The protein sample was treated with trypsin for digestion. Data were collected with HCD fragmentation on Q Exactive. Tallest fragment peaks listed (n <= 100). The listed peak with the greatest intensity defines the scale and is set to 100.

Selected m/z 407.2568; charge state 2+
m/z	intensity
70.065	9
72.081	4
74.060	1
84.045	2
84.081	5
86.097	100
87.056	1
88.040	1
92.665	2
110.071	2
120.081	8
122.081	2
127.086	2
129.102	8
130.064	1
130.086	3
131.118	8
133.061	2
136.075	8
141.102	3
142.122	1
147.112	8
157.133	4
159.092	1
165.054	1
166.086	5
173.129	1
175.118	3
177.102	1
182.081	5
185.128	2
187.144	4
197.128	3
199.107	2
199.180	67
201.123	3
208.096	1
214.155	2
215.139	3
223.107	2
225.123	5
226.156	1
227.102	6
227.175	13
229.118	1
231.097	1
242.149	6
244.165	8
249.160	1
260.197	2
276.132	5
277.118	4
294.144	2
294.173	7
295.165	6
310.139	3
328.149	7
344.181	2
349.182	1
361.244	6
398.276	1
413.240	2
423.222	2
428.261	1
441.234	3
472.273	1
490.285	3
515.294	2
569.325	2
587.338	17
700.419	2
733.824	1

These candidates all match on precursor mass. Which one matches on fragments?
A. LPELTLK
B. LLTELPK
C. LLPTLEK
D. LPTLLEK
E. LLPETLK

The peptide is LLPETLK (E). How many b and y ions does each candidate match? 4 for A, 6 for B, 6 for C, 2 for D and 8 for E.

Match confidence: very high, 99%
Peaks accounted for: 86.097 L/I immonium; 199.180 a2+; 587.338 y5+; 227.175 b2+; 70.065 P immonium; 129.102 y1-H2O+; 147.112 y1+; 294.173 y5++; 328.149 int. PET; 227.102 int. PE; 361.244 y3+; 84.081 K-NH3 immonium; 187.144 int. TL-CO; 310.139 int. PET-H2O; 130.086 y1-NH3+; 215.139 int. TL; 197.128 int. TL-H2O; 490.285 y4+; 441.234 int. LPET; 260.197 y2+; 199.107 int. PE-CO; 84.045 E-H2O immonium; 344.181 int. ETL; 700.419 y6+; 569.325 y5-H2O+; 231.097 int. ET; 74.060 T immonium; 472.273 y4-H2O+